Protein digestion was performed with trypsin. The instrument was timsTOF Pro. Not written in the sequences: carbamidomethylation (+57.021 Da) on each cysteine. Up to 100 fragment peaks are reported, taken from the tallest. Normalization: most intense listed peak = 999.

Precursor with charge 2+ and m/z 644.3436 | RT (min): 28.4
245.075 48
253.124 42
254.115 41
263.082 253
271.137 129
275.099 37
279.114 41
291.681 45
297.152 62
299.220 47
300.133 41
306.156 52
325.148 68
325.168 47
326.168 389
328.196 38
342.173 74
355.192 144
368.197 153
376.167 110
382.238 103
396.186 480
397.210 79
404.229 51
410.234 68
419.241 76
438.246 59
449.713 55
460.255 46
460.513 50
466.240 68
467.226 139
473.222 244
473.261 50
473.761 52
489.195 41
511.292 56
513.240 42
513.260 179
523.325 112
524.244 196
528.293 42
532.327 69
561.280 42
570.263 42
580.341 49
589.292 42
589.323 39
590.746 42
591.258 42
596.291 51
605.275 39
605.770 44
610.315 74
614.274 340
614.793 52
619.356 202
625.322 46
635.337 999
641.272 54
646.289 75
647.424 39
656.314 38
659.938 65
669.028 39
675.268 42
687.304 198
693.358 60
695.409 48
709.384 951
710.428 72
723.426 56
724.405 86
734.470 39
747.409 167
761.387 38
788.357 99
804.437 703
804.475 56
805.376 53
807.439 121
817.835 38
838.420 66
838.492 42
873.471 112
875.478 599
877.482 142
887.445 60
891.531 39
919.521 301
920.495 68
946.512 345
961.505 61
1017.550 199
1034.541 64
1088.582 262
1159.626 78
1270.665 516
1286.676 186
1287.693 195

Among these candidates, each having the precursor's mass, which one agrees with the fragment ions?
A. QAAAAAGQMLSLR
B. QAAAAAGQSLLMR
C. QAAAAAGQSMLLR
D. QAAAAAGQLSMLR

Best fit: B
Count of matched b and y ions: 12 for A, 15 for B, 13 for C and 13 for D.

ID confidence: near certain, 99%
Fragment assignments:
- b3-NH3, 254.115
- b3, 271.137
- y2, 306.156
- b4-NH3, 325.148
- b4, 342.173
- b5-NH3, 396.186
- y3, 419.241
- y8++, 438.246
- b6-H2O, 466.240
- b6-NH3, 467.226
- y9++, 473.761
- b7-NH3, 524.244
- y4, 532.327
- y5, 619.356
- p-H2O++, 635.337
- y6, 747.409
- y7, 804.437
- y8, 875.478
- y9, 946.512
- y10, 1017.550
- y11, 1088.582
- y12, 1159.626